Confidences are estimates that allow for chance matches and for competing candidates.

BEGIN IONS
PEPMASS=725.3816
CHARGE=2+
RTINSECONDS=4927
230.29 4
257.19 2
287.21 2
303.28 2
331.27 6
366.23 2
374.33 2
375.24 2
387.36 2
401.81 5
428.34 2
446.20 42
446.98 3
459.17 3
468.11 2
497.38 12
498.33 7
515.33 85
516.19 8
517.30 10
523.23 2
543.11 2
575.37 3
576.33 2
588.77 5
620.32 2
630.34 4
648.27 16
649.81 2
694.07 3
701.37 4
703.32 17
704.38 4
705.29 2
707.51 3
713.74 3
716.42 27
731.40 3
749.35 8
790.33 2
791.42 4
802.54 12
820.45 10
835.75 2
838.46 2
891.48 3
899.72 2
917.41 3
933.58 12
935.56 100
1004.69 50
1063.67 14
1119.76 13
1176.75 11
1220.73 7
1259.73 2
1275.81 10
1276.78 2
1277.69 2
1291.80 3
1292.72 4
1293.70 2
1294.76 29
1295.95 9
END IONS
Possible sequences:
* (+229.16)-TDAMTADQLVR - confident, 99%
PTMs: a TMT 6/10/11-plex tag on the N-terminus | Calculated monoisotopic mass: 1448.7496 Da | Intensity explained: 76% | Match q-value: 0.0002 | Taxon: Paratrimastix pyriformis | Precursor neutral mass: 1448.749 Da
Fragment annotation:
m/z 387.36: y3
m/z 515.33: y4
m/z 701.37: y6
m/z 802.54: y7
m/z 401.81: y7++
m/z 933.58: y8
m/z 1004.69: y9
m/z 1119.76: y10
m/z 331.27: b1
m/z 446.20: b2
m/z 517.30: b3
m/z 648.27: b4
m/z 749.35: b5
m/z 820.45: b6
m/z 935.56: b7
m/z 1063.67: b8
m/z 1176.75: b9
m/z 1275.81: b10
m/z 257.19: y2-NH3
m/z 497.38: y4-H2O
m/z 428.34: b2-H2O
m/z 731.40: b5-H2O
m/z 917.41: b7-H2O
m/z 303.28: a1
m/z 620.32: a4
m/z 716.42: prec-H2O++
m/z 516.19: y4 isotope
m/z 1276.78: b10 isotope

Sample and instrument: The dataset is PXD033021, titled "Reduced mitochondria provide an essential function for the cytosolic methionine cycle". The specimen is from Paratrimastix pyriformis. Experimental condition: material: cells; tmt channels: differential centrifugation subcellular fractions (LOPIT). Proteins were subjected to digestion with trypsin. Tandem mass spectra were obtained on Orbitrap Fusion by means of CID fragmentation. Fragment m/z values are accurate only to about 0.5.